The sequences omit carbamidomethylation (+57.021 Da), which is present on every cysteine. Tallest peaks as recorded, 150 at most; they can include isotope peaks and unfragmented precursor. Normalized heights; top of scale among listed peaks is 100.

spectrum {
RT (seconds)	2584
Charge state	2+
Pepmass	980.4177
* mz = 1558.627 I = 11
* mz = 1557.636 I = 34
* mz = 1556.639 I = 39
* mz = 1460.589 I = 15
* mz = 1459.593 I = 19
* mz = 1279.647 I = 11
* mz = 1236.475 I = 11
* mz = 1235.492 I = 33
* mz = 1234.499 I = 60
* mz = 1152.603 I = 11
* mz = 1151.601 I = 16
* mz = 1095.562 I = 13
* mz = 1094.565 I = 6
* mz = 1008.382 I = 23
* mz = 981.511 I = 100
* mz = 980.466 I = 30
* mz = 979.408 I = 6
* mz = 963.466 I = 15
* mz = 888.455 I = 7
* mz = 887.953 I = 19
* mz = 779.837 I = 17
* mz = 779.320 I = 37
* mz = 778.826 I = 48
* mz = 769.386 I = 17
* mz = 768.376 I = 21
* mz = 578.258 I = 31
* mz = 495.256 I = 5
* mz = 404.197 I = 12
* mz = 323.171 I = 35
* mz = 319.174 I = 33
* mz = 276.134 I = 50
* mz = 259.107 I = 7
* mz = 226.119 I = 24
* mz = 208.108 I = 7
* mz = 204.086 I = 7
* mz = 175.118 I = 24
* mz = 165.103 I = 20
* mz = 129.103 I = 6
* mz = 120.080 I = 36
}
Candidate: FQQPPQPEGEEDGSDGSR [high, 90%]
Mods: none
Theoretical neutral mass: 1958.8242 Da
Cleavages seen: 8 of 17
Protein match: tRNA (cytosine(34)-C(5))-methyltransferase (Nsun2, D4A3S8)
Taxon: Rattus norvegicus
Observed mass: 1958.821 Da
Order not shown by the fragments: F1-Q2, P5-Q6, P7-E8, G9-D12, G13-D15, G16-S17
Assigned peaks:
- y12, 1234.50
- b2, 276.13
- y15++, 778.83
- y15, 1556.64
- imm. F, 120.08
- internal QPP, 323.17
- y15 M+1, 1557.64
- y3, 319.17
- y12 M+1, 1235.49
- y6, 578.26
- internal QP, 226.12
- y1, 175.12
- y10, 1008.38
- y14, 1459.59
- y14 M+1, 1460.59
- b3, 404.20
- y15 M+2, 1558.63
- b2-NH3, 259.11

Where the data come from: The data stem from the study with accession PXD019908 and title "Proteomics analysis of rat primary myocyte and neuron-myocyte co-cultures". Sample origin: Rattus norvegicus. The protease here was trypsin. The instrument was Q Exactive.